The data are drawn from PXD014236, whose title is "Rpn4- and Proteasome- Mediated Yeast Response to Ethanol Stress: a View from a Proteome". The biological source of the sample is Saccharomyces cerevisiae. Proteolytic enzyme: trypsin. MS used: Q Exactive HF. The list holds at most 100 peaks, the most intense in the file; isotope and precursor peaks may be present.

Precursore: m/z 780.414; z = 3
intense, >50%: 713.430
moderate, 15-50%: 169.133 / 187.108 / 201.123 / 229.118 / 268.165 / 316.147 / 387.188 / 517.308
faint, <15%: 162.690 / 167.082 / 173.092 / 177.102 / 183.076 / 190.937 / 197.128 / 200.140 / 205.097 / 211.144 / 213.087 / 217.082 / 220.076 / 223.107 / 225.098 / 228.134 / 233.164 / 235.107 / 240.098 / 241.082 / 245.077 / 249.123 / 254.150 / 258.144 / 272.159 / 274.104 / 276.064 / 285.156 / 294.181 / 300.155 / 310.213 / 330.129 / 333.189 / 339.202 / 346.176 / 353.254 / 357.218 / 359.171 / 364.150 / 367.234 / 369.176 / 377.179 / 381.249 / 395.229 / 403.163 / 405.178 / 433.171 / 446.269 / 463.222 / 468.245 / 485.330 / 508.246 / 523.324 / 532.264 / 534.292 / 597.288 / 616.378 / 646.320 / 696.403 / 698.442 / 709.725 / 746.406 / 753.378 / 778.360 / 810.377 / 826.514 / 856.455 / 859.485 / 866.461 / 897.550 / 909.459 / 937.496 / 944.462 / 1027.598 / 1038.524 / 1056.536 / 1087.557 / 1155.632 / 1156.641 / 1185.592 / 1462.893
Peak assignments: 333.189 (y3), 446.269 (y4), 517.308 (y5), 616.378 (y6), 713.430 (y7), 357.218 (y7^2), 826.514 (y8), 897.550 (y9), 1155.632 (y11), 405.178 (b4), 1056.536 (b10), 696.403 (y7-NH3), 183.076 (b2-H2O), 240.098 (b3-H2O), 463.222 (b9-H2O^2), 1038.524 (b10-H2O), 173.092 (a2), 377.179 (a4), 254.150 (internal ITG-H2O), 268.165 (internal PVA), 272.159 (internal ITG), 310.213 (internal IPV), 330.129 (internal EEA), 339.202 (internal PIQ), 381.249 (internal AIPV), 395.229 (internal PSPI), 468.245 (internal PIQE), 597.288 (internal PIQEE), 1156.641 (y11 isotope)
Likeliest peptide: EAGFEKPSPIQEEAIPVAITGR, 0.90
Mods: none | Molecular formula: C104H167N27O34 | Calculated monoisotopic mass: 2338.2169 Da | Share of listed intensity explained: 41% | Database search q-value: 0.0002 | Peptide ends: one end was not made by the enzyme | Residues whose order the peaks leave open: E1-F4, E5-I10, T20-R22